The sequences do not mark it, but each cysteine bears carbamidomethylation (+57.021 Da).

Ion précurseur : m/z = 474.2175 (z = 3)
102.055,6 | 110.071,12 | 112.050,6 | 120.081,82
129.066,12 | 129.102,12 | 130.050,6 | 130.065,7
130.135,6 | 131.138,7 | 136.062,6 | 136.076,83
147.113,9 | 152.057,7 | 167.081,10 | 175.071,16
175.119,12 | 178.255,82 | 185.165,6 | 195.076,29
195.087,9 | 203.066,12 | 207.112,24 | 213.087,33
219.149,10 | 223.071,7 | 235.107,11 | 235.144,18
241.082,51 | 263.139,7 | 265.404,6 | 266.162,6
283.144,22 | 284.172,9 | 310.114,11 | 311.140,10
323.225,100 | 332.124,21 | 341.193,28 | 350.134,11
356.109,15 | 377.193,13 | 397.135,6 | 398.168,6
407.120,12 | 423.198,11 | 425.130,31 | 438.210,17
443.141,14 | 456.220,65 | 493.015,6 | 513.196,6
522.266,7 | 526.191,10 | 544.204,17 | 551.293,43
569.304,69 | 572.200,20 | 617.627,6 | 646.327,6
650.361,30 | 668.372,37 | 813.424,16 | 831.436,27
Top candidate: EEDSFYVIN(-17.03)GHK
Certainty: 75%
Fragment ions:
mz,ion
147.11,y1
284.17,y2
341.19,y3
438.21,y4
551.29,y5
650.36,y6
813.42,y7
129.10,y1-H2O
266.16,y2-H2O
241.08,b2-H2O
356.11,b3-H2O
443.14,b4-H2O
102.06,a1
332.12,internal-DSF-H2O
350.13,internal-DSF
398.17,internal-SFY
513.20,internal-DSFY
110.07,immonium H
120.08,immonium F
136.08,immonium Y

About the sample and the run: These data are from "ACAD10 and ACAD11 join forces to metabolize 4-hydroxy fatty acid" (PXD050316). organism=Homo sapiens. HA/SBP-tagged ACAD10 affinity-purified from HepG2 lysate with anti-HA or streptavidin beads; S-Trap digestion with trypsin/LysC; nano-LC reversed-phase C18 gradient; Orbitrap Fusion Lumos DDA with HCD, Orbitrap MS1/MS2; Proteome Discoverer Sequest search. Sample details: material: cell lysate affinity pull-down; extract: anti-HA pull-down. The proteins had been digested by trypsin. Data were collected with HCD fragmentation on Orbitrap Fusion Lumos.